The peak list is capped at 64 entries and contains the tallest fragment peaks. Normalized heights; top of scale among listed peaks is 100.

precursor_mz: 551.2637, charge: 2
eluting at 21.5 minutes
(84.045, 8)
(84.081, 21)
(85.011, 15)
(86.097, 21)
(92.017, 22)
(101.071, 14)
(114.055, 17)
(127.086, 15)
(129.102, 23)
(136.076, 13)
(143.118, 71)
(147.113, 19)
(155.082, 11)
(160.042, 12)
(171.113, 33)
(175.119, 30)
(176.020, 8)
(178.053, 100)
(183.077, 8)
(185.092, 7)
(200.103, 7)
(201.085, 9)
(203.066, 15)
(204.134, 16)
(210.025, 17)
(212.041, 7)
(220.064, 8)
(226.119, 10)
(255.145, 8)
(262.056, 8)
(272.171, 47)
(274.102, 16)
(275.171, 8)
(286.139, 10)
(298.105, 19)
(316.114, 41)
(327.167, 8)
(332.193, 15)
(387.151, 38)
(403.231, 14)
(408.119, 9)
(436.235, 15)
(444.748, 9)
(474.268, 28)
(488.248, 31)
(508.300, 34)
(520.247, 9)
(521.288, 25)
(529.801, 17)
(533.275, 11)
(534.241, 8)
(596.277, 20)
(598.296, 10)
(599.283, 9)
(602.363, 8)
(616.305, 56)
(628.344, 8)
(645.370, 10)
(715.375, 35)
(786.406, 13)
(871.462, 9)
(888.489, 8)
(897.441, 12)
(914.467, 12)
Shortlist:
1. [+42.0106]-ASDAVQSEPR 99%
Mods: acetylation on the N-terminus
Chemical formula: C44H72N14O19
Calculated mass: 1100.5098 Da
Bond coverage: 8 of 9
Source protein: Serine/threonine-protein kinase N1 (PKN1, Q16512)
Observed mass: 1100.513 Da
Residues the ladder does not order: S7-E8
Peak annotations: 84.045 is Imm-E-H2O | 101.071 is Imm-Q | 114.055 is b1 | 175.119 is y1 | 183.077 is b2-H2O | 201.085 is b2 | 255.145 is y2-NH3 | 272.171 is y2 | 274.102 is internal-SDA | 286.139 is internal-DAV | 298.105 is b3-H2O | 316.114 is b3 | 387.151 is b4 | 488.248 is y4 | 598.296 is y5-H2O | 599.283 is y5-NH3 | 616.305 is y5 | 715.375 is y6 | 786.406 is y7

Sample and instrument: The sample was prepared from Homo sapiens. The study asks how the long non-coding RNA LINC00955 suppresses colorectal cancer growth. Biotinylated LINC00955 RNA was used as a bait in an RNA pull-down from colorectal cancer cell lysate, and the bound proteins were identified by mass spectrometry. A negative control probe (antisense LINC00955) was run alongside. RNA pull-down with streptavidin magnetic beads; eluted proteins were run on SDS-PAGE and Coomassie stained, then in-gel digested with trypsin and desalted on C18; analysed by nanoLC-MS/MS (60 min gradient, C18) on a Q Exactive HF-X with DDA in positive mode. The sample was digested using trypsin. For these spectra the fragmentation method was HCD.